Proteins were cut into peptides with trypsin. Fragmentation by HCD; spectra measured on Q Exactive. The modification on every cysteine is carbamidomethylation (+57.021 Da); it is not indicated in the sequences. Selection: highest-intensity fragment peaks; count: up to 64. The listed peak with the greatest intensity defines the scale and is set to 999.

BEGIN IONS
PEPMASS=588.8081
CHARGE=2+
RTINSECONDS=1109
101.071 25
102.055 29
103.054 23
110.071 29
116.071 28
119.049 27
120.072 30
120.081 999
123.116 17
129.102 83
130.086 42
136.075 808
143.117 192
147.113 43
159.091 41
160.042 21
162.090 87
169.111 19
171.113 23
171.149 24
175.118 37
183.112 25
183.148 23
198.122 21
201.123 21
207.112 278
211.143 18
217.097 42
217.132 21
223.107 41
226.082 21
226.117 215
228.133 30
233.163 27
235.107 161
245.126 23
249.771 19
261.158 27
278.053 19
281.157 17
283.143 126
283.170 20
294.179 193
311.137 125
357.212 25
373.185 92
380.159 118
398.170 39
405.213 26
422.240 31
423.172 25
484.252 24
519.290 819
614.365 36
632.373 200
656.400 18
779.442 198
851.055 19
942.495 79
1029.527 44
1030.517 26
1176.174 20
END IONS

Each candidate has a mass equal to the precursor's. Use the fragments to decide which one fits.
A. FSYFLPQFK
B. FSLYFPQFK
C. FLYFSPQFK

A fits best.

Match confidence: secure
Ions assigned: imm Q 101.071; imm F 120.081; y1-H2O+ 129.102; y1-NH3+ 130.086; imm Y 136.075; y1+ 147.113; int. LP-CO 183.148; int. PQ-CO 198.122; a2+ 207.112; int. LP 211.143; b2-H2O+ 217.097; int. PQ 226.117; int. FL-CO 233.163; b2+ 235.107; int. FL 261.158; int. YF-CO 283.143; y2+ 294.179; int. YF 311.137; int. PQF 373.185; b3-H2O+ 380.159; b3+ 398.170; y3-NH3+ 405.213; y3+ 422.240; y4+ 519.290; y5+ 632.373; y6+ 779.442; y7+ 942.495; y8+ 1029.527